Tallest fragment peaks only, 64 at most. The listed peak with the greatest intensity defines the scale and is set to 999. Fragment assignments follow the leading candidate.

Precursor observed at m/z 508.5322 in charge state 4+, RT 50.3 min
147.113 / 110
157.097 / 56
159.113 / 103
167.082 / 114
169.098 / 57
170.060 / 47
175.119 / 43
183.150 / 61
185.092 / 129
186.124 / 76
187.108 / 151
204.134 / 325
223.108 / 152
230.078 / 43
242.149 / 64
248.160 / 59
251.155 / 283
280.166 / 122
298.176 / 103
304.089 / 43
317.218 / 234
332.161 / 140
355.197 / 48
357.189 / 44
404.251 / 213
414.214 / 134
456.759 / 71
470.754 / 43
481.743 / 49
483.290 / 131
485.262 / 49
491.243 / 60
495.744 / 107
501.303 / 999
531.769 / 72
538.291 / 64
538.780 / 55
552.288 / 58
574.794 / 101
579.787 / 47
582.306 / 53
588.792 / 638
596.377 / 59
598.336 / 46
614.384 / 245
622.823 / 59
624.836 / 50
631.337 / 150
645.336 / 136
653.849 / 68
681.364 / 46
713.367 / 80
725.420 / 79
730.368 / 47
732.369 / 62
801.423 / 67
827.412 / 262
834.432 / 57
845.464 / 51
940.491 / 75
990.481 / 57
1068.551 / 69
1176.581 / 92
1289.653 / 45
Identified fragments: 147.113 = y1 | 157.097 = internal PS-CO | 159.113 = y3(2+) | 167.082 = internal PS-H2O | 169.098 = b2-H2O | 185.092 = internal PS | 186.124 = y2-H2O | 187.108 = b2 | 204.134 = y2 | 230.078 = internal DN | 242.149 = y5-H2O(2+) | 251.155 = y5(2+) | 280.166 = internal LPS-H2O | 298.176 = internal LPS | 317.218 = y3 | 332.161 = b3-H2O | 355.197 = internal PSIG | 404.251 = y4 | 483.290 = y5-H2O | 485.262 = internal PIHH | 501.303 = y5 | 531.769 = b9(2+) | 579.787 = b10-H2O(2+) | 588.792 = b10(2+) | 596.377 = y6-H2O | 614.384 = y6 | 645.336 = b11(2+) | 725.420 = y7-NH3 | 834.432 = b7 | 1176.581 = b10 | 1289.653 = b11
Likeliest peptide: VSYPIHHIDNIQLPSIGK
How sure: 0.99
Other contenders: none in contention
Formula: C93H147N25O26 | Calculated monoisotopic mass: 2030.0949 Da | Intensity explained: 67% | Bonds covered: 11 of 17 | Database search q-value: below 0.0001 | Observed mass: 2030.100 Da

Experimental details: Taxon: Maribacter sp. MAR_2009_72. Experimental condition: strain: MAR_2009_72 (DSM 29384); material: cells; medium: HaHa_100V with 0.3 g/L casamino acids; treatment: galactose; dose: 2 g/L; time: harvest at OD600 0.25. Digest: trypsin. Which instrument and fragmentation? Q Exactive HF and HCD.